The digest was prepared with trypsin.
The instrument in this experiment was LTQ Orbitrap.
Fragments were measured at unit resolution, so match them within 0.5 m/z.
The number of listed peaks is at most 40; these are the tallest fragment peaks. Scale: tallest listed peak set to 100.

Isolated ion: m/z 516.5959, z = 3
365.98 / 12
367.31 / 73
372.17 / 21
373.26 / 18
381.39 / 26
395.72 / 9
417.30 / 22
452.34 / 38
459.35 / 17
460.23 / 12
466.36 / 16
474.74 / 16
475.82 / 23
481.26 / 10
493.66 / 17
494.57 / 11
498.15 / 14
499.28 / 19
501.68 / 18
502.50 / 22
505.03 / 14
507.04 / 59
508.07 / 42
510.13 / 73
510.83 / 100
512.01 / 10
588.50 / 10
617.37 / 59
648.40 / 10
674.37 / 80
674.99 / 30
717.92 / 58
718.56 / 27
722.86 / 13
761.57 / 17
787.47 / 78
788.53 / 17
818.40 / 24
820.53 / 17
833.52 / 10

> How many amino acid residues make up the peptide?
Residue count: 13.

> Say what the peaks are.
prec-18^3 = 510.83 | y11^2 = 674.37 | y7 = 787.47 | y5 = 617.37 | y12^2 = 717.92 | b6^2 = 381.39 | b7 = 818.40 | y4 = 502.50 | b6 = 761.57 | y7 isotope = 788.53 | b8^2 = 466.36 | y6^2 = 365.98 | b5 = 648.40 | b10^2 = 588.50

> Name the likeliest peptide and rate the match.
LSFHYIGLDEPEK (0.99)

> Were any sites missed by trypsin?
No missed sites.